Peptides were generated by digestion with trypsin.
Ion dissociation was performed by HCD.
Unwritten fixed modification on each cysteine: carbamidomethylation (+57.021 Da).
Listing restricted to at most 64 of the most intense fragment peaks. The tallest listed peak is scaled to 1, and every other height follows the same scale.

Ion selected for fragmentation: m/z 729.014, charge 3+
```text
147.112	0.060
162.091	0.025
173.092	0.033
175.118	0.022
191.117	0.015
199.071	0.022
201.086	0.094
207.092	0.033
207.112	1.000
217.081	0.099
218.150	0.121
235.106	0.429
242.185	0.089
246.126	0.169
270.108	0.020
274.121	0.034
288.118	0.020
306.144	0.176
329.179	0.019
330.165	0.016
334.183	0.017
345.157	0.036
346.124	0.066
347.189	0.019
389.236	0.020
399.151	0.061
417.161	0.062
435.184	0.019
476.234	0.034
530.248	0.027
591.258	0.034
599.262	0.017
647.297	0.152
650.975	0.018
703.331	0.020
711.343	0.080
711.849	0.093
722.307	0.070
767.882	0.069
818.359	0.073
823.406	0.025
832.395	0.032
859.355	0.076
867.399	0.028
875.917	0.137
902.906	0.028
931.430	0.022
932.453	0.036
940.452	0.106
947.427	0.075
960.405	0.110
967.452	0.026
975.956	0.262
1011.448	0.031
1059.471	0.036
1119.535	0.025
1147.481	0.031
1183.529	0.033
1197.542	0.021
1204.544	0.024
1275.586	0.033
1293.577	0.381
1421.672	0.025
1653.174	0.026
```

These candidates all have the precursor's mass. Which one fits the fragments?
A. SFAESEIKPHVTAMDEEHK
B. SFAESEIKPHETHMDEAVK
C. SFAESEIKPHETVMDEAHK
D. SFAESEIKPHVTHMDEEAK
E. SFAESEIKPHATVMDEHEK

(D)
b and y ions matched to peaks: 18 for A, 15 for B, 15 for C, 22 for D and 16 for E.

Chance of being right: 99%
Annotation:
y1	147.112
int AE-CO	173.092
int ES-H2O	199.071
int AE	201.086
a2	207.112
int ES	217.081
y2	218.150
b2	235.106
int IK	242.185
int AES-H2O	270.108
int AES	288.118
b3	306.144
y3-H2O	329.179
y3-NH3	330.165
int PHV	334.183
int ESE	346.124
y3	347.189
int AESE	417.161
b4	435.184
y4	476.234
y9^2+	530.248
y5	591.258
y11^2+	647.297
y17^3+	650.975
int PHVTHM	703.331
y12^2+	711.343
y12^2+ iso1	711.849
y6	722.307
y13^2+	767.882
y14-H2O^2+	823.406
y14^2+	832.395
y7	859.355
y15-NH3^2+	867.399
y15^2+	875.917
y16-H2O^2+	931.430
y16^2+	940.452
y8	960.405
y17-NH3^2+	967.452
y17^2+	975.956
b18-NH3^2+	1011.448
y9	1059.471
y11-H2O	1275.586
y11	1293.577
y12	1421.672